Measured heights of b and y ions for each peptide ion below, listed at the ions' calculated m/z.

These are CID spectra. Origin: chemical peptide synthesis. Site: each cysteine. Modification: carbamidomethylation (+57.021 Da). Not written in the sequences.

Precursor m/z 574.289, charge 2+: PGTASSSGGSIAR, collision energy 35
175.12 30 "y1", 246.16 60 "y2", 256.13 200 "b3", 327.17 200 "b4", 359.24 30 "y3",
367.69 10 "y8(2+)", 414.20 140 "b5", 446.27 60 "y4", 497.25 20 "y11(2+)", 501.23 50 "b6",
503.29 120 "y5", 525.76 20 "y12(2+)", 560.32 480 "y6", 588.26 10 "b7", 645.28 20 "b8",
647.35 559 "y7", 702.31 10 "b9", 734.38 739 "y8", 821.41 999 "y9", 892.45 350 "y10",
902.42 40 "b11", 973.46 40 "b12", 993.50 240 "y11", 1050.52 130 "y12"

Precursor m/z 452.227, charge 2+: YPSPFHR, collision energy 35
175.12 210 "y1", 261.12 220 "b2", 278.65 240 "y4(2+)", 312.18 150 "y2", 322.17 629 "y5(2+)",
348.16 220 "b3", 365.17 10 "b6(2+)", 370.70 999 "y6(2+)", 445.21 40 "b4", 459.25 90 "y3",
556.30 799 "y4", 592.28 20 "b5", 643.33 689 "y5", 729.34 100 "b6", 740.38 120 "y6"

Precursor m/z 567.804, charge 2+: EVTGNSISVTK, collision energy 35
229.12 127 "b2", 248.16 381 "y2", 274.18 36 "y5(2+)", 330.17 36 "b3", 347.23 109 "y3",
374.71 36 "y7(2+)", 387.19 36 "b4", 434.26 799 "y4", 453.75 999 "y9(2+)", 501.23 127 "b5",
503.28 127 "y10(2+)", 547.34 345 "y5", 634.38 472 "y6", 701.35 36 "b7", 748.42 145 "y7",
788.38 54 "b8", 805.44 291 "y8", 887.45 54 "b9", 906.49 509 "y9", 988.49 18 "b10"

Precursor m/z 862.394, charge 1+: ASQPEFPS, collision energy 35
350.17 40 "y3", 513.23 30 "b5", 576.27 420 "y5", 660.30 999 "b6", 704.33 40 "y6",
757.35 40 "b7"

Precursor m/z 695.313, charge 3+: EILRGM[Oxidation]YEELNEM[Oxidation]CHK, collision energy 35
417.67 200 "y6(2+)", 440.22 67 "b7(2+)", 444.20 200 "y3", 474.21 266 "y7(2+)", 512.32 133 "b4",
538.73 266 "y8(2+)", 569.34 266 "b5", 591.24 333 "y4", 603.25 266 "y9(2+)", 625.81 133 "b10(2+)",
682.83 133 "b11(2+)", 684.78 133 "y10(2+)", 716.38 133 "b6", 720.28 333 "y5", 747.35 200 "b12(2+)",
786.81 67 "y12(2+)", 820.87 67 "b13(2+)", 834.32 999 "y6", 864.86 67 "y13(2+)", 879.44 133 "b7",
921.40 266 "y14(2+)", 947.41 333 "y7", 969.41 333 "b15(2+)", 1008.48 266 "b8", 1076.45 200 "y8",
1137.52 466 "b9", 1250.61 133 "b10"